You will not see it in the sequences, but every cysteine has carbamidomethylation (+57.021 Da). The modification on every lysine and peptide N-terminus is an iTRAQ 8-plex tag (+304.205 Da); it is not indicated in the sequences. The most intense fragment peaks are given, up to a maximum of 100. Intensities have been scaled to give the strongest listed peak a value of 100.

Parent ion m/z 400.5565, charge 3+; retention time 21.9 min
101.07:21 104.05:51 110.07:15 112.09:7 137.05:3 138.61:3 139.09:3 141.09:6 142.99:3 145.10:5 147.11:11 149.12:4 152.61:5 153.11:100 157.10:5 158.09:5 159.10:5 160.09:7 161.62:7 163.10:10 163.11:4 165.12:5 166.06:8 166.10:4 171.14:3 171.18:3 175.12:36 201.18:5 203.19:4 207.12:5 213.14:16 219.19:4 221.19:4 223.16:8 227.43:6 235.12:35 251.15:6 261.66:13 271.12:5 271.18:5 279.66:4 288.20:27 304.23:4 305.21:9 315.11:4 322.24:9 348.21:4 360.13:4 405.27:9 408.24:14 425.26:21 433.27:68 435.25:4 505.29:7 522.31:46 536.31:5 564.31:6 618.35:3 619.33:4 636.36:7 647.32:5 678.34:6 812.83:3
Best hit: QMNPHIR
Match confidence: secure, 99%
Modifications: only the fixed ones
Chemical formula: C44[13C]7H86N17[15N]O13S
Calculated mass: 1198.6548 Da
Cleavages seen: 6 of 6
Protein: Ubiquitin-like modifier-activating enzyme 1 (UBA1, A0A452FHX6)
Protein positions: 646-652
Neutral mass: 1198.648 Da
Peak assignments: Imm-Q = 101.07, Imm-M = 104.05, Imm-H = 110.07, Imm-R-NH3 = 112.09, y1-NH3 = 158.09, y1 = 175.12, internal PH-CO = 207.12, y3 2+ = 213.14, internal HI-CO = 223.16, internal PH = 235.12, internal HI = 251.15, y4 2+ = 261.66, y2-NH3 = 271.18, y2 = 288.20, intact tag = 305.21, internal PHI = 348.21, a1 = 405.27, y3-NH3 = 408.24, y3 = 425.26, b1 = 433.27, y4-NH3 = 505.29, y4 = 522.31, a2 = 536.31, b2 = 564.31, y5-NH3 = 619.33, y5 = 636.36

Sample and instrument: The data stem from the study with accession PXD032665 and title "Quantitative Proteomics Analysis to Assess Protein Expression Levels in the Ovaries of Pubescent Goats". Sample from Capra hircus. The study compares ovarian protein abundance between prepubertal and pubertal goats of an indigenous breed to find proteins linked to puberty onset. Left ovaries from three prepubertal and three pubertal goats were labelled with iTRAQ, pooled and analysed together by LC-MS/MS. Sample details: strain: Anhui white goat; material: ovary; itraq mix: prepubertal and pubertal ovaries. The enzyme used for digestion was trypsin. Mass spectrometer used: Q Exactive HF.